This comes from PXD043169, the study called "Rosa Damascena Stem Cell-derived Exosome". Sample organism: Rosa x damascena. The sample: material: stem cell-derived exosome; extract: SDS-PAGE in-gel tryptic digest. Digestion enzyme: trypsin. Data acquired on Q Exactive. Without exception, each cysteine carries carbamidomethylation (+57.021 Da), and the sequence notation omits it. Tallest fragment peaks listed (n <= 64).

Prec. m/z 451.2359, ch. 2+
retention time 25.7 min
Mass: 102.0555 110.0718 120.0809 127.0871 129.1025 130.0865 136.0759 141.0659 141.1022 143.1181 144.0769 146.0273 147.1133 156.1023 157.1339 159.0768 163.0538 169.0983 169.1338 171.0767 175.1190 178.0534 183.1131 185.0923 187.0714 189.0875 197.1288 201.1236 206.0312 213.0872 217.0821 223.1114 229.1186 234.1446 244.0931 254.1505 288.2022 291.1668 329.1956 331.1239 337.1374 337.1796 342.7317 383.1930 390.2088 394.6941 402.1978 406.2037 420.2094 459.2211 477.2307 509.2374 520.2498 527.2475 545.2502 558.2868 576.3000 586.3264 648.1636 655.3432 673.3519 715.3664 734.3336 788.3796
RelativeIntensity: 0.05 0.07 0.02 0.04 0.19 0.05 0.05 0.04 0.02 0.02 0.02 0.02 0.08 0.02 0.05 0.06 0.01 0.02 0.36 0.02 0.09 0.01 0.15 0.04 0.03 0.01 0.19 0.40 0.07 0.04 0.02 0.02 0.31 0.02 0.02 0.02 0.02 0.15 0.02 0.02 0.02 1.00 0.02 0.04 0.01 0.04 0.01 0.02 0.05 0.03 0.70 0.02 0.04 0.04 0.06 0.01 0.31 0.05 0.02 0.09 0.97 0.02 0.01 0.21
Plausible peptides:
#1 IDPVGEGSK, 99%
Formula: C38H64N10O15; Monoisotopic mass: 900.4553 Da; Share of listed intensity explained: 83%; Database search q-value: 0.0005; Order not shown by the fragments: none
What each peak is:
* 147.1133 = y1
* 234.1446 = y2
* 291.1668 = y3
* 420.2094 = y4
* 477.2307 = y5
* 576.3000 = y6
* 673.3519 = y7
* 337.1796 = y7^2
* 788.3796 = y8
* 394.6941 = y8^2
* 229.1186 = b2
* 129.1025 = y1-18
* 130.0865 = y1-17
* 402.1978 = y4-18
* 459.2211 = y5-18
* 558.2868 = y6-18
* 655.3432 = y7-18
* 201.1236 = a2
* 159.0768 = int. GE-28
* 169.1338 = int. PV-28
* 185.0923 = int. DP-28
* 187.0714 = int. GE
* 197.1288 = int. PV
* 213.0872 = int. DP
* 244.0931 = int. GEG
* 254.1505 = int. PVG
* 331.1239 = int. GEGS
* 383.1930 = int. PVGE
* 527.2475 = int. PVGEGS
* 102.0555 = Imm-E